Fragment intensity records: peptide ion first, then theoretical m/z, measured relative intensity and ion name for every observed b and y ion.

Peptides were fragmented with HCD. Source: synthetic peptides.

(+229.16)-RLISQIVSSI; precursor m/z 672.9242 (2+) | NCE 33
{132.102, 8} "y1"
{219.134, 25} "y2"
{306.166, 13} "y3"
{386.271, 3} "b1"
{405.234, 3} "y4"
{414.269, 26} "b5^2"
{470.811, 65} "b6^2"
{499.355, 1} "b2"
{518.318, 1} "y5"
{520.345, 100} "b7^2"
{563.861, 65} "b8^2"
{607.377, 35} "b9^2"
{612.439, 5} "b3"
{699.471, 2} "b4"
{827.530, 11} "b5"
{940.614, 18} "b6"
{1039.682, 19} "b7"
{1126.715, 8} "b8"
{1213.747, 3} "b9"

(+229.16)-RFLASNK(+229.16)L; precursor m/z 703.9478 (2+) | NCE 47
{386.271, 100} "b1"
{489.360, 28} "y2"
{533.340, 14} "b2"
{603.403, 19} "y3"
{646.424, 19} "b3"
{690.435, 50} "y4"
{717.461, 17} "b4"
{761.472, 47} "y5"
{804.493, 14} "b5"
{874.556, 16} "y6"
{918.536, 45} "b6"
{1021.624, 12} "y7"

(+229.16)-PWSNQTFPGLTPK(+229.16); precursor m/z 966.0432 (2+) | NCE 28
{376.276, 9} "y1"
{473.328, 100} "y2"
{513.302, 11} "b2"
{574.376, 24} "y3"
{600.334, 7} "b3"
{687.460, 2} "y4"
{714.377, 7} "b4"
{744.482, 4} "y5"
{841.534, 56} "y6"
{842.436, 7} "b5"
{943.484, 20} "b6"
{988.603, 10} "y7"
{1089.651, 6} "y8"
{1090.552, 36} "b7"
{1217.709, 2} "y9"
{1244.626, 2} "b9"
{1331.752, 2} "y10"
{1357.710, 7} "b10"
{1418.784, 3} "y11"
{1458.758, 12} "b11"

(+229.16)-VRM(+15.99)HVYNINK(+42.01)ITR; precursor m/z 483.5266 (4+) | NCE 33
{175.119, 17} "y1"
{276.167, 43} "y2"
{280.182, 3} "y4^2"
{337.203, 2} "y5^2"
{344.527, 2} "b6^3"
{382.541, 13} "b7^3"
{385.221, 15} "b4^2"
{389.251, 37} "y3"
{420.236, 1} "b8^3"
{434.755, 20} "b5^2"
{514.952, 8} "b10^3"
{516.287, 19} "b6^2"
{532.298, 5} "y8^2"
{559.356, 30} "y4"
{573.308, 100} "b7^2"
{581.833, 2} "y9^2"
{629.850, 15} "b8^2"
{673.399, 27} "y5"
{686.872, 12} "b9^2"
{771.924, 2} "b10^2"
{786.483, 2} "y6"

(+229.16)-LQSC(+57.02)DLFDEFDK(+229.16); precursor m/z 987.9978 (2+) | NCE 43
{343.254, 73} "b1"
{376.276, 100} "y1"
{471.313, 41} "b2"
{491.303, 15} "y2"
{558.345, 11} "b3"
{638.371, 11} "y3"
{718.376, 6} "b4"
{767.414, 14} "y4"
{833.402, 51} "b5"
{882.441, 6} "y5"
{946.487, 7} "b6"
{1029.509, 4} "y6"
{1093.555, 3} "b7"
{1142.593, 4} "y7"
{1208.582, 10} "b8"
{1337.625, 2} "b9"

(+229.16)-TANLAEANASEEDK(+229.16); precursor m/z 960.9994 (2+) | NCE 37
{331.218, 34} "b1"
{376.276, 100} "y1"
{402.255, 28} "b2"
{491.303, 25} "y2"
{516.298, 73} "b3"
{620.345, 22} "y3"
{629.382, 46} "b4"
{700.419, 40} "b5"
{749.388, 11} "y4"
{829.462, 45} "b6"
{836.420, 23} "y5"
{900.499, 20} "b7"
{907.457, 17} "y6"
{1014.542, 20} "b8"
{1021.500, 17} "y7"
{1085.579, 12} "b9"
{1092.537, 24} "y8"
{1172.611, 5} "b10"
{1221.580, 15} "y9"
{1292.617, 20} "y10"
{1301.653, 4} "b11"
{1405.701, 6} "y11"
{1430.696, 4} "b12"
{1519.744, 5} "y12"
{1545.723, 11} "b13"
{1590.781, 5} "y13"

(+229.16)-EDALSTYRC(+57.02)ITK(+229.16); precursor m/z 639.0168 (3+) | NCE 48
{359.213, 24} "b1"
{376.276, 44} "y1"
{474.240, 100} "b2"
{477.323, 44} "y2"
{535.305, 2} "y6^2"
{545.277, 72} "b3"
{583.306, 4} "b8^2"
{590.407, 11} "y3"
{629.345, 2} "y8^2"
{658.361, 32} "b4"
{721.405, 4} "y10^2"
{745.393, 16} "b5"
{750.438, 12} "y4"
{778.919, 2} "y11^2"
{846.441, 7} "b6"
{1009.504, 2} "b7"